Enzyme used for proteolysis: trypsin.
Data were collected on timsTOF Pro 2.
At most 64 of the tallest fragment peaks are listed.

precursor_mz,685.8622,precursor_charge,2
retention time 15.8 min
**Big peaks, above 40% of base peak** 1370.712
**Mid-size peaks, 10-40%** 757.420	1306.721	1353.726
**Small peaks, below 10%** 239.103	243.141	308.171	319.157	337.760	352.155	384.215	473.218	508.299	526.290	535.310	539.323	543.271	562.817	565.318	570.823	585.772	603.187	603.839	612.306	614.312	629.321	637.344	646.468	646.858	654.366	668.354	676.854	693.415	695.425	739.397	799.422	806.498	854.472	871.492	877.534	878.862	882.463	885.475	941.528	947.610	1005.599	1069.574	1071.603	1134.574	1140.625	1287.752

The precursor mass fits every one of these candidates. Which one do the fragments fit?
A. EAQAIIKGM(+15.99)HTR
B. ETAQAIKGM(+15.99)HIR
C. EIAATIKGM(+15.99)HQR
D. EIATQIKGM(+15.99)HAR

B, which is ETAQAIKGM(+15.99)HIR.

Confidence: very high
Annotated peaks:
y4-CH4SO: 508.299
y9^2: 535.310
y5-CH4SO: 565.318
y10^2: 570.823
b6: 614.312
y5: 629.321
p-H2O^2: 676.854
y6-CH4SO: 693.415
y6: 757.420
b8: 799.422
y7-CH4SO: 806.498
y8-CH4SO: 877.534
b9-CH4SO: 882.463
y8: 941.528
y9: 1069.574
y10: 1140.625
p: 1370.712